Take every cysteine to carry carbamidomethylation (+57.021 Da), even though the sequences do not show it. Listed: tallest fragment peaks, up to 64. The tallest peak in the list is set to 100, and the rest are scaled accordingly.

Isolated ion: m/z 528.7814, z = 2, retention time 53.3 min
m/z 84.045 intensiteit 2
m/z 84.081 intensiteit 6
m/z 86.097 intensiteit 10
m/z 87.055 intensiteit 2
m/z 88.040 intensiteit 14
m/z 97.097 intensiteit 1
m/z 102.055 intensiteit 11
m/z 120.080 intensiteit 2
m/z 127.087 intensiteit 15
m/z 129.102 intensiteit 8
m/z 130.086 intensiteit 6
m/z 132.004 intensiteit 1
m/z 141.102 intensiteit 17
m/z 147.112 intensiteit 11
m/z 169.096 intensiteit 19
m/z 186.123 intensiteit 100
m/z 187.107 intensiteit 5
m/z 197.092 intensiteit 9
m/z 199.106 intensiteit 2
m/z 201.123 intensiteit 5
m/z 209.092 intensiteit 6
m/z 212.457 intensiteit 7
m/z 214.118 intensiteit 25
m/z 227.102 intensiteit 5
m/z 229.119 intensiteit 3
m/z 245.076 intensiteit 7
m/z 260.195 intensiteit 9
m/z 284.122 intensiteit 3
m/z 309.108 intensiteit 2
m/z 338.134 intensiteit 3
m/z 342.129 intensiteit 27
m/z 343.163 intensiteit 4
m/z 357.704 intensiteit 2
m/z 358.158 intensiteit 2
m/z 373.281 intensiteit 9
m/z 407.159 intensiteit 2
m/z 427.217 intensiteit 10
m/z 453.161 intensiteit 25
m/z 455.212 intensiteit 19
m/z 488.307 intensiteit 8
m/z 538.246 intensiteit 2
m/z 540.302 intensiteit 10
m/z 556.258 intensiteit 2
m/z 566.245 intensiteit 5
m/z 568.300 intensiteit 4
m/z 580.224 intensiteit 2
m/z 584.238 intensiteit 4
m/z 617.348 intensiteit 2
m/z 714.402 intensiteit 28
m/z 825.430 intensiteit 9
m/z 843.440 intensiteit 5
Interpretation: NVEPEDLLK
Chance of being right: 99%
Molecular formula: C46H77N11O17
Mass error: -1.6 ppm
Share of listed intensity explained: 73%
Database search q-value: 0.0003
From protein: ATP-dependent Clp protease ATP-binding subunit ClpX (clpX, A0A1I7NGC1)
Residues the ladder does not order: N1-V2
Ions assigned:
ion	m/z
a2	186.12
y6	714.40
internal PED	342.13
b2	214.12
internal VEPE	455.21
Imm-D	88.04
y1	147.11
Imm-E	102.06
Imm-L/I	86.10
b2-NH3	197.09
y2	260.20
y7-H2O	825.43
y3	373.28
y4	488.31
y1-H2O	129.10
internal ED	245.08
y1-NH3	130.09
Imm-K-NH3	84.08
internal EP-H2O	209.09
internal EP	227.10
y7	843.44
internal VE-CO	201.12
internal PEDLL	568.30
b3	343.16
internal VE	229.12
internal EP-CO	199.11
y6++	357.70
a1	87.06
internal EDL	358.16
Imm-E-H2O	84.05
y5	617.35

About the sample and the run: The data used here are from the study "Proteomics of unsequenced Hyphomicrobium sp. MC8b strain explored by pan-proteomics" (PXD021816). Sample from Hyphomicrobium sp. MC8b. The sample: strain: MC8b; material: cells; medium: mineral minimal medium; time: exponential phase; genome: PRJEB40967. Proteins were proteolysed with trypsin. Acquisition was done on Q Exactive HF.